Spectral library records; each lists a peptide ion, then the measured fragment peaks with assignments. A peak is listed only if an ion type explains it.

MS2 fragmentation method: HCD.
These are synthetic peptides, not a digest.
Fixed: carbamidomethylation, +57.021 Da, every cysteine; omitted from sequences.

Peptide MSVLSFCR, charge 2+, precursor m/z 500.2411
  104.053 → 2505 <imm. M>
  112.086 → 722 <imm. R-NH3>
  120.081 → 3471 <imm. F>
  158.093 → 1267 <y1-NH3>
  159.112 → 533 <SV-CO internal>
  173.127 → 492 <LS-CO internal>
  175.119 → 2821 <y1>
  185.164 → 871 <VL-CO internal>
  187.107 → 426 <SV internal>
  191.085 → 2818 <a2>
  201.069 → 2607 <b2-H2O>
  201.124 → 506 <LS internal>
  213.159 → 375 <VL internal>
  219.080 → 3164 <b2>
  300.137 → 4738 <b3-H2O>
  300.194 → 355 <SVL internal>
  318.148 → 1017 <b3>
  552.220 → 406 <y4-NH3>
  569.249 → 9804 <y4>
  664.326 → 438 <y5-H2O>
  665.312 → 617 <y5-NH3>
  682.333 → 9999 <y5>
  781.402 → 4850 <y6>
  850.419 → 503 <y7-H2O>
  868.435 → 6419 <y7>
Estimated confidence: 0.99

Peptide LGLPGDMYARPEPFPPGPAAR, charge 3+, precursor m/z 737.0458
  127.086 → 392 <PG-CO internal>
  136.076 → 315 <imm. Y>
  143.118 → 371 <a2>
  155.082 → 876 <PG internal>
  171.113 → 1525 <b2>
  175.119 → 1635 <y1>
  217.134 → 379 <PF-CO internal>
  245.128 → 257 <PF internal>
  252.134 → 268 <PPG internal>
  268.165 → 231 <GLP internal>
  270.109 → 3037 <PGD internal>
  284.197 → 323 <b3>
  284.664 → 1389 <y6(2+)>
  333.190 → 3577 <y7(2+)>
  397.219 → 230 <y4-NH3>
  401.149 → 614 <PGDM internal>
  414.244 → 468 <y4>
  471.271 → 969 <y5>
  522.249 → 291 <MYAR internal>
  551.294 → 550 <y6-NH3>
  568.320 → 5153 <y6>
  646.350 → 375 <y12(2+)>
  648.346 → 1330 <y7-NH3>
  665.373 → 4646 <y7>
  681.867 → 1108 <y13(2+)>
  763.400 → 1849 <y14(2+)>
  812.438 → 328 <y8>
  828.920 → 5315 <y15(2+)>
  886.433 → 1985 <y16(2+)>
  909.494 → 2338 <y9>
  914.944 → 5035 <y17(2+)>
  954.462 → 235 <y18-H2O(2+)>
  954.962 → 702 <y18-NH3(2+)>
  963.472 → 9999 <y18(2+)>
  1048.522 → 835 <y20(2+)>
  1049.023 → 1204 <y20(2+) iso1>
  1135.591 → 2367 <y11>
  1345.697 → 302 <y13-NH3>
Estimated confidence: 0.99

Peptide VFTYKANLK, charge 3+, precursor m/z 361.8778
  120.081 → 9999 <imm. F>
  129.102 → 4123 <y1-H2O>
  130.086 → 1302 <y1-NH3>
  136.076 → 2345 <imm. Y>
  147.113 → 1487 <y1>
  186.088 → 1009 <AN internal>
  200.139 → 374 <KA internal>
  219.149 → 2214 <a2>
  221.128 → 1860 <FT-CO internal>
  228.134 → 302 <NL internal>
  231.113 → 365 <FT-H2O internal>
  237.123 → 4196 <TY-CO internal>
  242.186 → 162 <y2-H2O>
  247.109 → 177 <TY-H2O internal>
  247.144 → 473 <b2>
  249.123 → 575 <FT internal>
  260.197 → 778 <y2>
  265.118 → 211 <TY internal>
  278.677 → 268 <y5-NH3(2+)>
  287.190 → 255 <y5(2+)>
  292.166 → 525 <YK internal>
  299.171 → 477 <ANL internal>
  314.183 → 277 <KAN internal>
  357.213 → 365 <y3-NH3>
  368.721 → 929 <y6(2+)>
  374.240 → 1072 <y3>
  393.216 → 151 <TYK internal>
  410.240 → 711 <y7-H2O(2+)>
  419.245 → 812 <y7(2+)>
  427.266 → 747 <y4-H2O>
  445.277 → 3652 <y4>
  464.251 → 246 <TYKA internal>
  477.243 → 214 <YKAN internal>
  492.778 → 230 <y8(2+)>
  573.373 → 3669 <y5>
  719.408 → 227 <y6-NH3>
  736.435 → 1820 <y6>
  837.483 → 667 <y7>
Estimated confidence: 0.99

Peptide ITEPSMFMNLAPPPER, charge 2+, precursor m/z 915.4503
  102.054 → 152 <imm. E>
  167.081 → 204 <PS-H2O internal>
  175.119 → 571 <y1>
  185.092 → 410 <PS internal>
  187.144 → 353 <a2>
  197.128 → 1335 <b2-H2O>
  213.086 → 217 <TE-H2O internal>
  215.138 → 365 <b2>
  231.097 → 141 <TE internal>
  298.121 → 425 <PSM-H2O internal>
  316.132 → 465 <PSM internal>
  326.169 → 640 <b3-H2O>
  344.179 → 115 <b3>
  384.185 → 161 <y3-NH3>
  393.158 → 133 <FMN internal>
  401.214 → 518 <y3>
  421.207 → 112 <PPPE internal>
  438.236 → 136 <y8-H2O(2+)>
  463.199 → 565 <PSMF internal>
  481.241 → 227 <y4-NH3>
  498.267 → 1177 <y4>
  506.244 → 128 <FMNL internal>
  577.296 → 158 <y10-H2O(2+)>
  578.295 → 763 <y5-NH3>
  595.320 → 9999 <y5>
  641.299 → 122 <b6-H2O>
  666.356 → 2966 <y6>
  708.287 → 389 <PSMFMN internal>
  779.441 → 875 <y7>
  788.360 → 115 <b7-H2O>
  893.487 → 1515 <y8>
  1024.524 → 1606 <y9>
  1051.458 → 141 <b9>
  1171.592 → 1573 <y10>
  1302.630 → 556 <y11>
  1389.671 → 490 <y12>
  1486.721 → 1809 <y13>
  1615.767 → 203 <y14>
Estimated confidence: 0.99

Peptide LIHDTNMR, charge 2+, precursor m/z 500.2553
  110.071 → 6850 <imm. H>
  112.087 → 215 <imm. R-NH3>
  158.092 → 343 <y1-NH3>
  175.119 → 1481 <y1>
  199.180 → 2761 <a2>
  216.097 → 116 <TN internal>
  217.081 → 100 <DT internal>
  223.155 → 210 <IH-CO internal>
  225.097 → 121 <HD-CO internal>
  227.175 → 170 <b2>
  251.150 → 616 <IH internal>
  253.093 → 2203 <HD internal>
  289.133 → 446 <y2-NH3>
  306.158 → 316 <y2>
  313.114 → 171 <DTN-H2O internal>
  331.126 → 323 <DTN internal>
  346.224 → 541 <b3-H2O>
  354.139 → 191 <HDT internal>
  364.234 → 606 <b3>
  366.174 → 151 <IHD internal>
  378.166 → 1000 <y6-H2O(2+)>
  387.171 → 9999 <y6(2+)>
  403.175 → 360 <y3-NH3>
  420.204 → 369 <y3>
  443.713 → 467 <y7(2+)>
  503.238 → 276 <y4-H2O>
  504.219 → 202 <y4-NH3>
  521.250 → 5556 <y4>
  618.265 → 565 <y5-H2O>
  619.254 → 497 <y5-NH3>
  636.277 → 8398 <y5>
  755.329 → 167 <y6-H2O>
  756.311 → 509 <y6-NH3>
  773.335 → 4851 <y6>
  886.418 → 340 <y7>
Estimated confidence: 0.99

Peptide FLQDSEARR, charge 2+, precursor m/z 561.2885
  101.071 → 475 <imm. Q>
  112.087 → 908 <imm. R-NH3>
  120.081 → 3395 <imm. F>
  175.119 → 3860 <y1>
  233.165 → 6195 <a2>
  242.151 → 420 <LQ internal>
  244.093 → 869 <QD internal>
  261.160 → 2123 <b2>
  301.159 → 233 <y5-NH3(2+)>
  309.669 → 9999 <y5(2+)>
  314.195 → 226 <y2-NH3>
  357.177 → 402 <LQD internal>
  367.182 → 615 <y6(2+)>
  385.231 → 674 <y3-NH3>
  389.220 → 676 <b3>
  402.256 → 1512 <y3>
  422.207 → 519 <y7-H2O(2+)>
  422.701 → 1880 <y7-NH3(2+)>
  431.212 → 2707 <y7(2+)>
  444.222 → 233 <SEAR internal>
  479.242 → 452 <y8-NH3(2+)>
  487.754 → 3230 <y8(2+)>
  504.246 → 1414 <b4>
  514.278 → 327 <y4-NH3>
  552.283 → 2169 <p-H2O(2+)>
  552.779 → 3242 <p-NH3(2+)>
  600.322 → 311 <y5-H2O>
  601.304 → 1332 <y5-NH3>
  618.331 → 2569 <y5>
  715.355 → 370 <y6-H2O>
  716.333 → 2752 <y6-NH3>
  733.358 → 1266 <y6>
  843.410 → 539 <y7-H2O>
  844.392 → 4414 <y7-NH3>
  861.419 → 1311 <y7>
  947.458 → 1717 <b8>
  957.481 → 721 <y8-NH3>
Estimated confidence: 0.99